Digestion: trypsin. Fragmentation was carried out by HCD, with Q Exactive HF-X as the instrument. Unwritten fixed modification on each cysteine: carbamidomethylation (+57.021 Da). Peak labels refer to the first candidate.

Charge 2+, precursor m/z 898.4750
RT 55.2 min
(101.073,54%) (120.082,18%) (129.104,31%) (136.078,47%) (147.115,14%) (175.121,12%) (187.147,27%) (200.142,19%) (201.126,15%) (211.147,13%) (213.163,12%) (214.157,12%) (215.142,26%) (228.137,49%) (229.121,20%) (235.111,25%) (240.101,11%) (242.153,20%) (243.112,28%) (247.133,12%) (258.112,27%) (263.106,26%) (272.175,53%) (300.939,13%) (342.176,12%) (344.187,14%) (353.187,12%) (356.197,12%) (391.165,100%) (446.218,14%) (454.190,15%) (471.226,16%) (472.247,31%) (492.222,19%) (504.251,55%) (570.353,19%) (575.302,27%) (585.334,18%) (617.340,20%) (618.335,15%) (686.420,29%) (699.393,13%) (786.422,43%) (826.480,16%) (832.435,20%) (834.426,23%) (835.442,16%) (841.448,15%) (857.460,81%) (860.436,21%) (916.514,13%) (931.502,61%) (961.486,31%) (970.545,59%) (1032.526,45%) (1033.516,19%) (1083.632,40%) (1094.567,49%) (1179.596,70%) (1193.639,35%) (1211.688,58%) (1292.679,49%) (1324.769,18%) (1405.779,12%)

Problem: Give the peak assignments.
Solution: 147.115 y1 +K, 575.302 y4 +HYQ, 860.436 y7 +GEV, 961.486 y8 +T, 1032.526 y9 +A, 1179.596 y10 +F, 1292.679 y11 +L, 263.106 b2 +DF, 391.165 b3 +Q, 504.251 b4 +I, 617.340 b5 +L, 835.442 b7 +FA, 129.104 y1-18, 832.435 y14-17^2, 235.111 a2, 101.073 imm(Q), 120.082 imm(F), 136.078 imm(Y)

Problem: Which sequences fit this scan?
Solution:
1. DFQILFATGEVHYQK - 90%
Looks chimeric with: TLEQIQLIASEGQIPR (2+), giving 175.121 y1, 215.142 b2, 272.175 y2, 344.187 b3, 472.247 b4, 585.334 b5, 786.422 y7, 826.480 b7, 857.460 y8, 970.545 y9, 1083.632 y10, 1211.688 y11, 1324.769 y12